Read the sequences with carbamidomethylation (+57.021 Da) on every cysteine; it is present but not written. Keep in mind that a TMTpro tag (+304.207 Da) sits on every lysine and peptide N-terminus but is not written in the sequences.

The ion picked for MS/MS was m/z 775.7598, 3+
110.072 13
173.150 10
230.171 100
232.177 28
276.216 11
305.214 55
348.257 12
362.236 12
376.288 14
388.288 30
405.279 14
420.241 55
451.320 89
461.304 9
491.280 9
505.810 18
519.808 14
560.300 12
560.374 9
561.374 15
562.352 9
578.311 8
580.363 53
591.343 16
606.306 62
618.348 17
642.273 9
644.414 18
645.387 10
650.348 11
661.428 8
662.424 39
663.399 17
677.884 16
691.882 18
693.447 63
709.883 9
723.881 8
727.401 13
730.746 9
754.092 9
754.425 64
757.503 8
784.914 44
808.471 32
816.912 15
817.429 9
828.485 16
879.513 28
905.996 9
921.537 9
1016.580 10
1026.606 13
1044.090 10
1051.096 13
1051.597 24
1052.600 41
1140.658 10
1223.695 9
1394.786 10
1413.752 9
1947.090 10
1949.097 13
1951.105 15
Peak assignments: 451.320 (y1 +K), 580.363 (y2 +E), 693.447 (y3 +I), 808.471 (y4 +D), 879.513 (y5 +A), 420.241 (b1 +D), 491.280 (b2 +A), 606.306 (b3 +D), 519.808 (b4^2 +K), 650.348 (b6^2 +M(ox)N), 723.881 (b7^2 +F), 816.912 (b9^2 +AD), 562.352 (y2-H2O), 578.311 (a3), 754.425 (precursor-CH4SO^3), 305.214 (cleaved tag)
Possible peptides: {"DADKM(ox)NFADIEK": "99%"}
Chemical formula: C83[13C]21H168N18[15N]6O32S | Explained intensity: 42%

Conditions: Organism(s): Arabidopsis thaliana. Conditions of this sample: material: seedlings; medium: MS solid medium. The protease used was trypsin. The instrument was Q Exactive HF, and the fragmentation method was HCD.